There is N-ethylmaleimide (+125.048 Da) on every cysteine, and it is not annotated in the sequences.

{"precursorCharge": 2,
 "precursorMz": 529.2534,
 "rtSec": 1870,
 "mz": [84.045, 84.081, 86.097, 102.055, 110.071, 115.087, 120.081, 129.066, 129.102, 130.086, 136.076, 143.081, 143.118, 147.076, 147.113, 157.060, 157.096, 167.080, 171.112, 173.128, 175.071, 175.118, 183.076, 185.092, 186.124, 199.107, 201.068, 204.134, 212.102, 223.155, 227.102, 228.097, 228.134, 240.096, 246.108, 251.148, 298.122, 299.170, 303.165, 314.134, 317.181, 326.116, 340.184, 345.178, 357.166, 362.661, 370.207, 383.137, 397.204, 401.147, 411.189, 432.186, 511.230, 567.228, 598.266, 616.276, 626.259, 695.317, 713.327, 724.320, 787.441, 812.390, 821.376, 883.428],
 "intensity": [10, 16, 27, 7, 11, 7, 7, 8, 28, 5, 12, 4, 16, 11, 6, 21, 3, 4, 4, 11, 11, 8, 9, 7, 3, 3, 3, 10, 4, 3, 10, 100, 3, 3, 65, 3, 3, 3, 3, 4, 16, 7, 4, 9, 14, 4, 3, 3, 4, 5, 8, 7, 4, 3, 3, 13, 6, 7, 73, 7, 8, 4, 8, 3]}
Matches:
  SSAVPSPCGK - very strong, 99%
PTMs: only the fixed ones
Formula: C44H72N12O16S
Calculated monoisotopic mass: 1056.4910 Da
Share of listed intensity explained: 68%
Source protein: Very long-chain specific acyl-CoA dehydrogenase, mitochondrial (Acadvl, P45953)
Taxon: Rattus norvegicus
Measured neutral mass: 1056.492 Da
Stretches of unproven order: S6-P7
Assignments: 228.097 is b(3)-H2O; 713.327 is y(6); 246.108 is b(3); 129.102 is y(1)-H2O; 157.060 is b(2)-H2O; 143.118 is int AV-CO; 84.081 is Imm-K-NH3; 317.181 is a(4); 357.166 is y(6)++; 616.276 is y(5); 175.071 is b(2); 147.076 is a(2); 204.134 is y(2); 345.178 is b(4); 695.317 is y(6)-H2O; 432.186 is y(3); 185.092 is int PS; 326.116 is int PC; 147.113 is y(1); 130.086 is y(1)-NH3; 167.080 is int PS-H2O; 812.390 is y(7); 511.230 is y(4)-H2O; 171.112 is int AV; 157.096 is int PS-CO; 883.428 is y(8); 383.137 is int PCG; 298.122 is int PC-CO; 598.266 is y(5)-H2O; 186.124 is y(2)-H2O

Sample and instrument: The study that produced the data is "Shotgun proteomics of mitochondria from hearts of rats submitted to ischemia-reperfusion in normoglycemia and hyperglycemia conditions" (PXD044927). Sample organism: Rattus norvegicus. Sample conditions: material: cardiac mitochondria; treatment: ex vivo ischemia-reperfusion; medium: hyperglycemic Krebs-Henseleit buffer. The proteins were cleaved with trypsin. Spectrometer: Q Exactive HF.